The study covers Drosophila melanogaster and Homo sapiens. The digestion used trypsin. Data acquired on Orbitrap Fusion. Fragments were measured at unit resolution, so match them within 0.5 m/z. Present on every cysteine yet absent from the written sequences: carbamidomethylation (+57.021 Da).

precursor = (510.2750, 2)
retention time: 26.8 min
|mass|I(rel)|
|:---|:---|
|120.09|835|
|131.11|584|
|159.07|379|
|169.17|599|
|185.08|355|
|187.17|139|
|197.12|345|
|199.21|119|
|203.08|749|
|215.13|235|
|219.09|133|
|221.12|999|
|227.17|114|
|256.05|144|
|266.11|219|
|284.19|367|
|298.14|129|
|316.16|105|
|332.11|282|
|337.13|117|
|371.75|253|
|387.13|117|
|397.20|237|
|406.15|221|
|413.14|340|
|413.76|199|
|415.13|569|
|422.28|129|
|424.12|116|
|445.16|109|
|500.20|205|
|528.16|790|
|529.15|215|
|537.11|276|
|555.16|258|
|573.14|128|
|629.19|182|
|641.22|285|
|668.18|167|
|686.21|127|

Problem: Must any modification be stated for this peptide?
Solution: Negative.

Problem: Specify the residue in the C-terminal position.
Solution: Threonine (T)

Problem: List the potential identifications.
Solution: SAPVSMIITT
Conf.: 99%

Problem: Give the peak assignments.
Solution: [(221.12, "y2"), (120.09, "y1"), (131.11, "a2"), (159.07, "b2"), (555.16, "b6-H2O"), (256.05, "b3"), (573.14, "b6"), (686.21, "b7"), (337.13, "b4-H2O"), (424.12, "b5-H2O"), (316.16, "y3-H2O")]